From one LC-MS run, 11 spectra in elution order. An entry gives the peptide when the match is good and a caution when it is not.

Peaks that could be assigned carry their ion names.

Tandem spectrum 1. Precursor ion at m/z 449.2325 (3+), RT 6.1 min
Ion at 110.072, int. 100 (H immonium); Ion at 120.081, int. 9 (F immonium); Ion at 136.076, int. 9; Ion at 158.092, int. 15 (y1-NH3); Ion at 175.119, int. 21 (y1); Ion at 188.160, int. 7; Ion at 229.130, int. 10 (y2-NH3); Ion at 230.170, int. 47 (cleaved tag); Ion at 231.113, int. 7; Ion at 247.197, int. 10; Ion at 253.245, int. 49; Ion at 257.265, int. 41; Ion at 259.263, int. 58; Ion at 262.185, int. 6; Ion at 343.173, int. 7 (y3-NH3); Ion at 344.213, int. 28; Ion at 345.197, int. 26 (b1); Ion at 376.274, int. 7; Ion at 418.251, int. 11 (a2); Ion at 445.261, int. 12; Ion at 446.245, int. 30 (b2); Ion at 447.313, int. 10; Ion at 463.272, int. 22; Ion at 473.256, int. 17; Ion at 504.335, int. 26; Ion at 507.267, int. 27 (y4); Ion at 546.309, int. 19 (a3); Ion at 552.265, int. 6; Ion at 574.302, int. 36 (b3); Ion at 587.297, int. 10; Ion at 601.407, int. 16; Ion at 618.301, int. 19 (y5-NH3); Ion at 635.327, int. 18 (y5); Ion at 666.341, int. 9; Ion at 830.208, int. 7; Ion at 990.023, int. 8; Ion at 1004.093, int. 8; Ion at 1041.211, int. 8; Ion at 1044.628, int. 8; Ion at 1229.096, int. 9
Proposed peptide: (+229.16)-DTQHQFNAR - 0.95
Monoisotopic mass: 1344.6738 Da
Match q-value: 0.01

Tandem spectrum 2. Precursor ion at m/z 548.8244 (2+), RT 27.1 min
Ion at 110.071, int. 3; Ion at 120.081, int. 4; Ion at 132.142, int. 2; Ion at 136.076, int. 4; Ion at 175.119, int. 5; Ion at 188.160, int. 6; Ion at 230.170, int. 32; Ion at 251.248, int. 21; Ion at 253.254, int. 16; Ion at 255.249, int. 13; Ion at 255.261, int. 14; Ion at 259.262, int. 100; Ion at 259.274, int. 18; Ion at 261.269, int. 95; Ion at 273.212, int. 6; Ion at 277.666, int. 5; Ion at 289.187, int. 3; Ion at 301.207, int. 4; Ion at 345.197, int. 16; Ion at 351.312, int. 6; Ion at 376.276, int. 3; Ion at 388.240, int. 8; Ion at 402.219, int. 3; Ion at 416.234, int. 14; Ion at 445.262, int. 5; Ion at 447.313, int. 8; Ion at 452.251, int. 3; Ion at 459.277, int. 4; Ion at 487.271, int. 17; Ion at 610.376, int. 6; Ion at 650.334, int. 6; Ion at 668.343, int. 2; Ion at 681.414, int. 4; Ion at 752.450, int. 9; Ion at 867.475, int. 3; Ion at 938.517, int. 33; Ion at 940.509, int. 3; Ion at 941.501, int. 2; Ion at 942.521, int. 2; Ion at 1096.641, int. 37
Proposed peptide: no confident match

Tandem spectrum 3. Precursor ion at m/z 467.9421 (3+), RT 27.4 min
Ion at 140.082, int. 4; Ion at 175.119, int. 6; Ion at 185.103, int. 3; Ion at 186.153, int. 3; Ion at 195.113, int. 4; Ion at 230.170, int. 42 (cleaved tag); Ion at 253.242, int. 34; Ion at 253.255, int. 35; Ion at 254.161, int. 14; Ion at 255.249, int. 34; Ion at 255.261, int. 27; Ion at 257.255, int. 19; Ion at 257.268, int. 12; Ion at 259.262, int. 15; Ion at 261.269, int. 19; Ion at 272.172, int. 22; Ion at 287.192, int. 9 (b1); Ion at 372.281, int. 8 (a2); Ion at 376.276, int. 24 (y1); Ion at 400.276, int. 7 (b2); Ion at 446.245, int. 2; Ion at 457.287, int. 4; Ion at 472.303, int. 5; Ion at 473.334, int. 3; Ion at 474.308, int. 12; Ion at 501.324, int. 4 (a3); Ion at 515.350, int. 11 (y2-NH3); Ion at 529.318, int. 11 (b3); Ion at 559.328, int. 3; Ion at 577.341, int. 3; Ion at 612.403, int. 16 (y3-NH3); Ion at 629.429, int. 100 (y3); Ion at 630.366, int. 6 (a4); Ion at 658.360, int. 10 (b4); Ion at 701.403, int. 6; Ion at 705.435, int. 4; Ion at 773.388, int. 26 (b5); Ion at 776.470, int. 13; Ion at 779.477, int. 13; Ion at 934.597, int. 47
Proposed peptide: (+229.16)-GIEEDPRK(+229.16) - 0.90
Monoisotopic mass: 1400.8029 Da
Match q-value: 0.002

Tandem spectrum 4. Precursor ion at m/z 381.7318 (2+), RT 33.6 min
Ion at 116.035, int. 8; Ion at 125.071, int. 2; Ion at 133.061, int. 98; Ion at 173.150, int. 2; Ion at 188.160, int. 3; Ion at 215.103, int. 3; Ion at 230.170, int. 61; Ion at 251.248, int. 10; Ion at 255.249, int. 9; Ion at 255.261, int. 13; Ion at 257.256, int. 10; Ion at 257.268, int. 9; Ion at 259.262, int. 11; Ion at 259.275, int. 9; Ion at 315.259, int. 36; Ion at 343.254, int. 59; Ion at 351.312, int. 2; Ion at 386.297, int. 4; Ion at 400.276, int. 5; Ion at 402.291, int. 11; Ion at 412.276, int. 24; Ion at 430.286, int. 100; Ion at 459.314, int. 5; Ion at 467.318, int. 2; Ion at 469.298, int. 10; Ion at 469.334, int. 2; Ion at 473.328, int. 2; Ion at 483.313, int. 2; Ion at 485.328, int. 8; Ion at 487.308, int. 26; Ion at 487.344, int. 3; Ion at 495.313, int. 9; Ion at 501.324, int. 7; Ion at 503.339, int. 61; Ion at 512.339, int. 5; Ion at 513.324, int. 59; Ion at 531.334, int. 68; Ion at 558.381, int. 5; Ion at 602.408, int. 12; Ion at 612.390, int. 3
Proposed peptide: unknown

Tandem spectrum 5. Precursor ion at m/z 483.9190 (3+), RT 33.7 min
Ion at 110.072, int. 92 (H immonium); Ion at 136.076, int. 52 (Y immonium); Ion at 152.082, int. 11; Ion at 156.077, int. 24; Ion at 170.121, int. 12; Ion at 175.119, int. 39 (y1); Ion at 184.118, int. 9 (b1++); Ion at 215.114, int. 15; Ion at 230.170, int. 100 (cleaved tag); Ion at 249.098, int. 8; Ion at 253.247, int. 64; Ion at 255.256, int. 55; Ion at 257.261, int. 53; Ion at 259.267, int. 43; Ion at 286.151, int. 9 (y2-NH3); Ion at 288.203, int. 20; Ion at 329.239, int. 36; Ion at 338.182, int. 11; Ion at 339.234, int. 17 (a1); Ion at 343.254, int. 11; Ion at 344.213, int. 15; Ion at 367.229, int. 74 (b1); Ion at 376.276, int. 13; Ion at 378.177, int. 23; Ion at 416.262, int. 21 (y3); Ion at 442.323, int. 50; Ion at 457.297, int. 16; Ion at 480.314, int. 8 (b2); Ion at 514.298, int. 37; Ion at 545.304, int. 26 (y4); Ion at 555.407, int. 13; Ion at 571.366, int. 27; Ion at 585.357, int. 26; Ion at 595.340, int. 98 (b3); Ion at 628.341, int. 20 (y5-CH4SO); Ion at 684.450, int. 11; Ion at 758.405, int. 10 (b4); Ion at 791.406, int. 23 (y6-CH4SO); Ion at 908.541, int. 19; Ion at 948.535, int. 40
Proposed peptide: (+229.16)-HIDYM(+15.99)ELQR - 0.90
Monoisotopic mass: 1448.7285 Da
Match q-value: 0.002

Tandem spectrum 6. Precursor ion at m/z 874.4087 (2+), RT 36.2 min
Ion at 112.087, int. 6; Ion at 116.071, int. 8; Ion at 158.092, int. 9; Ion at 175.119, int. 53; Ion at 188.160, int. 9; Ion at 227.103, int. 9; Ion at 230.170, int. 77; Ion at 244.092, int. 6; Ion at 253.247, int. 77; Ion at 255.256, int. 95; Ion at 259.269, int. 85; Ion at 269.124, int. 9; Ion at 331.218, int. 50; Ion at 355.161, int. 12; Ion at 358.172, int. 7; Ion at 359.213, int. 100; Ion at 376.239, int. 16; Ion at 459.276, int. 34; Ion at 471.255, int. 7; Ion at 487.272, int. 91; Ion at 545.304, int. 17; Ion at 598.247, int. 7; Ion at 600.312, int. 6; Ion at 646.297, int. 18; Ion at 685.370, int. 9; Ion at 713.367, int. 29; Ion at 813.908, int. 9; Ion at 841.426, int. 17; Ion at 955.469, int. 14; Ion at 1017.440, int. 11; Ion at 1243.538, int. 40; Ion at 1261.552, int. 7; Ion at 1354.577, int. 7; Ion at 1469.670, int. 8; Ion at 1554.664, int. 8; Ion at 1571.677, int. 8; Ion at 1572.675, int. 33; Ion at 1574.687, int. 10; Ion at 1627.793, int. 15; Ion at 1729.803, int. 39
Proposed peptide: unknown

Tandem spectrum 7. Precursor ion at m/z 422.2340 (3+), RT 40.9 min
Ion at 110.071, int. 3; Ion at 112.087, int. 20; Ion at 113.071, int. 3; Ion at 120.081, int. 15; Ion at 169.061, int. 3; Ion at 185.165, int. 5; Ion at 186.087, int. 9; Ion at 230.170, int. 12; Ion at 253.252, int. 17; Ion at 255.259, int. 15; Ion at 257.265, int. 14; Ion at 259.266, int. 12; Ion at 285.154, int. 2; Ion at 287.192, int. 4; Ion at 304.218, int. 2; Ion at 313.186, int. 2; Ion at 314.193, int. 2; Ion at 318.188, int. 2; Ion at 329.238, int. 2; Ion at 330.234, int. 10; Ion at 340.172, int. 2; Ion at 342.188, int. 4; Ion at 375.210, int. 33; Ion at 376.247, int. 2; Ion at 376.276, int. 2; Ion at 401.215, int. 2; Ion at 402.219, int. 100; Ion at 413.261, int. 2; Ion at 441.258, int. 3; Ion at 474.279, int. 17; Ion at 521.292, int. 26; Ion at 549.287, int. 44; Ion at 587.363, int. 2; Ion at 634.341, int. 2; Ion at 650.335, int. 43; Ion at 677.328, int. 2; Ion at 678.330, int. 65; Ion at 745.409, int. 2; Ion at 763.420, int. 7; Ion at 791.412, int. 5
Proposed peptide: not identified

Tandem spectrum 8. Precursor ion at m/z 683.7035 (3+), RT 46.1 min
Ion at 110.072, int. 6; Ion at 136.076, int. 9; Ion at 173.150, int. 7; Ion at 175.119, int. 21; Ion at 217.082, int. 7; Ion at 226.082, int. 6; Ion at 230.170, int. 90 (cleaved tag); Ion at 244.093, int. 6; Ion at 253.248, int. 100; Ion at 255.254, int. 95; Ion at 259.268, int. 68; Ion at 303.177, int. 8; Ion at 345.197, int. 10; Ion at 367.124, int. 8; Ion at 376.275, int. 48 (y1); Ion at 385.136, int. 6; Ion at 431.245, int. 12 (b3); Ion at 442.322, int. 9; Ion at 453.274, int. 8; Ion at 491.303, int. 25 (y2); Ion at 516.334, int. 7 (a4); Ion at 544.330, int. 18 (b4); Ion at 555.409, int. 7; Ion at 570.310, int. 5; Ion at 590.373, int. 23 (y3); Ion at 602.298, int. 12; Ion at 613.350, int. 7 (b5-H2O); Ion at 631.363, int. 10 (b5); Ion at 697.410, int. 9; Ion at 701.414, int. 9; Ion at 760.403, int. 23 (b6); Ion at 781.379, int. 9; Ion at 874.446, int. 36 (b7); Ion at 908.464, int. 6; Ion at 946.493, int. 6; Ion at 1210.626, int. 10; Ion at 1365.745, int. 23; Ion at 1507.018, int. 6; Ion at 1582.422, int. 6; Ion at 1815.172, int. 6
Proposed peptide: (+229.16)-SGGLSENLTDQQVDK(+229.16) - 0.99
Monoisotopic mass: 2048.0792 Da
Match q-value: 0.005

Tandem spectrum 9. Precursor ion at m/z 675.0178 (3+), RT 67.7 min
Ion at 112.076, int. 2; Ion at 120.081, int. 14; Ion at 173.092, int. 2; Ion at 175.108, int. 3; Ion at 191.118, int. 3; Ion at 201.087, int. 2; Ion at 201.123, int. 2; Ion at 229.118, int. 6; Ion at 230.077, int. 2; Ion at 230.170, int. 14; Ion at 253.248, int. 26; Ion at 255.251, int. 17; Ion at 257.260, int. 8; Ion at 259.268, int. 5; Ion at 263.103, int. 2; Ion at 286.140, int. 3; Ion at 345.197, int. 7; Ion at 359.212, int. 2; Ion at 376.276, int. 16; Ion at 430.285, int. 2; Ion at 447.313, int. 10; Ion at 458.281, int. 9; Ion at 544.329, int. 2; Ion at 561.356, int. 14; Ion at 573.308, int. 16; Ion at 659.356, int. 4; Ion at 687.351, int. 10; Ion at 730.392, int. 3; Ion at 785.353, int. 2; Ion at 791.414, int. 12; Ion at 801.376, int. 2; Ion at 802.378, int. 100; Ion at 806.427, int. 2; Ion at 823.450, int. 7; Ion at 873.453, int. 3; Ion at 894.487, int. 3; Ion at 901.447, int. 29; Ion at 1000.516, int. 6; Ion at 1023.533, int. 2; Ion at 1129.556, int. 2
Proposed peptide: none found

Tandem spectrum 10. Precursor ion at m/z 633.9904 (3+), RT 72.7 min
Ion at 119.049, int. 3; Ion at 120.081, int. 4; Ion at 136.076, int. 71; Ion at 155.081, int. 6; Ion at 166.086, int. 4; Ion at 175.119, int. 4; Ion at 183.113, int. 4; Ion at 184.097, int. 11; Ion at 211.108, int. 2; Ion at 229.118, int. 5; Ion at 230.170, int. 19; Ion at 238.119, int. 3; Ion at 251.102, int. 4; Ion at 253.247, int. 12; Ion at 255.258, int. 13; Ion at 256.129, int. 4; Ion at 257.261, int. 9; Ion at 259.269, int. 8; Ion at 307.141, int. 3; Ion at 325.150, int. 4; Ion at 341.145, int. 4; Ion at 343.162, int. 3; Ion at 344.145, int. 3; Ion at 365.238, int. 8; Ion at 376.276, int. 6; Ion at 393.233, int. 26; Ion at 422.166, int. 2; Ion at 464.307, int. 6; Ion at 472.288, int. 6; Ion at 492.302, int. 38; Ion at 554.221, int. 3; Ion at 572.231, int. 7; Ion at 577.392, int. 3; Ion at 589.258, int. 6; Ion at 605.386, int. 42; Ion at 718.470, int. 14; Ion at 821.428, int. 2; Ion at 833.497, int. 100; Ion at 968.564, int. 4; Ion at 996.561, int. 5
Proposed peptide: unidentified

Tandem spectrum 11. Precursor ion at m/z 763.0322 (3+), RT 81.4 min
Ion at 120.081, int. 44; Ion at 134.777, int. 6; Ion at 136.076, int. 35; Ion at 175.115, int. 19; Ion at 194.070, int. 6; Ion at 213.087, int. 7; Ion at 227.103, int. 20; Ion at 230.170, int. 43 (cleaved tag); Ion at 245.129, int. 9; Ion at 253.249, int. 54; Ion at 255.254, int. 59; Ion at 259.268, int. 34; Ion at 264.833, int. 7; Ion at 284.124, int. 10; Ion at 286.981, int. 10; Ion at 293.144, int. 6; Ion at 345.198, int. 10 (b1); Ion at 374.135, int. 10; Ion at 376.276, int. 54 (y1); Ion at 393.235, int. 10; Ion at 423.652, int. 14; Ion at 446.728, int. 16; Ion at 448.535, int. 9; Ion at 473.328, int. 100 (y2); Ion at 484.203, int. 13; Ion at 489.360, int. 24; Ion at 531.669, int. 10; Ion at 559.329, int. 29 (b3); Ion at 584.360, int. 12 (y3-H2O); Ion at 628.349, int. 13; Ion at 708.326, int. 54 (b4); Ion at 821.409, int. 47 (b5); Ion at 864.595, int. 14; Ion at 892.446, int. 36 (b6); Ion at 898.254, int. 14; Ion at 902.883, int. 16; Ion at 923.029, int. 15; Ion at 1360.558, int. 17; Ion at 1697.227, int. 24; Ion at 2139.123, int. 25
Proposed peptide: [+229.1629]-DTIC[+45.9877]IALADDTC[+45.9877]EEPK[+229.1629] - 0.90

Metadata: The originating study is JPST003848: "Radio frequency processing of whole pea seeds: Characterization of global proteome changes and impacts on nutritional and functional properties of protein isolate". The sample originates from Lathyrus oleraceus subsp. oleraceus. Protein isolate from pea seeds, TMT labelling, fractionation into 8 fractions per plex, LC-MS/MS on Q Exactive. Sample details: material: seed protein isolate. Protease used: trypsin. The instrument was Q Exactive.